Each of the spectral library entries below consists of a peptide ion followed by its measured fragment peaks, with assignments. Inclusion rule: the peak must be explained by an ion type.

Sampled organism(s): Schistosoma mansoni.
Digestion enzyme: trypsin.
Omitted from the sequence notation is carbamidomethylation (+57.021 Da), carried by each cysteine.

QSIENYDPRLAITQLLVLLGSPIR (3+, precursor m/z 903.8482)
1. 1208.774|16 y11
2. 1080.713|9 y10
3. 967.634|67 y9
4. 930.588|27 y17²⁺
5. 854.546|87 y8
6. 832.349|61 b7-H2O
7. 755.478|100 y7
8. 718.305|11 b6-NH3
9. 642.392|78 y6
10. 555.244|7 b5-NH3
11. 529.310|97 y5
12. 472.288|8 y4
13. 440.216|7 b4-H2O
14. 385.256|8 y3
15. 368.231|10 y3-NH3
16. 343.200|6 int ITQ
17. 329.183|8 b3
18. 312.155|5 b3-NH3
19. 311.171|14 b3-H2O
20. 244.094|4 int EN
21. 230.114|8 int TQ
22. 216.098|9 b2
23. 211.143|4 int PI
24. 198.087|16 b2-H2O
25. 188.104|7 a2
Reliability: 99%

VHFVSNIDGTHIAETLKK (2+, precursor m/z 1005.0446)
1. 1772.954|10 y16
2. 1755.912|7 y16-NH3
3. 1625.889|4 y15
4. 1527.824|13 y14 iso1
5. 1526.809|12 y14
6. 1212.646|4 y11
7. 1097.639|16 y10
8. 802.512|4 y7
9. 689.423|8 y6
10. 489.342|4 y4
11. 483.275|5 b4
12. 384.202|100 b3
13. 366.191|14 b3-H2O
14. 315.165|4 int SNI
15. 296.135|3 int GTH
16. 275.209|8 y2
17. 237.134|94 b2
18. 209.140|14 a2
19. 147.113|8 y1
Reliability: 99%

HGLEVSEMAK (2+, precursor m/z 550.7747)
1. 963.487|22 y9
2. 954.433|5 b9
3. 906.458|7 y8
4. 883.397|12 b8
5. 793.379|3 y7
6. 752.356|32 b7
7. 734.347|10 b7-H2O
8. 664.336|3 y6
9. 623.314|4 b6
10. 605.305|7 b6-H2O
11. 565.266|9 y5
12. 536.282|15 b5
13. 437.216|11 b4
14. 349.191|9 y3
15. 308.173|4 b3
16. 300.155|3 int GLE
17. 290.161|9 b3-H2O
18. 218.150|16 y2
19. 217.082|4 int SE
20. 201.124|8 y2-NH3
21. 200.139|4 y2-H2O
22. 195.088|30 b2
23. 187.108|2 int VS
24. 171.113|6 int GL
25. 167.093|3 a2
26. 147.113|29 y1
27. 130.086|21 y1-NH3
28. 129.103|29 y1-H2O
29. 110.072|100 imm H
30. 104.053|25 imm M
31. 102.056|7 imm E
32. 86.097|21 imm L/I
33. 84.082|32 imm K-NH3
34. 84.045|8 imm E-H2O
Reliability: 99%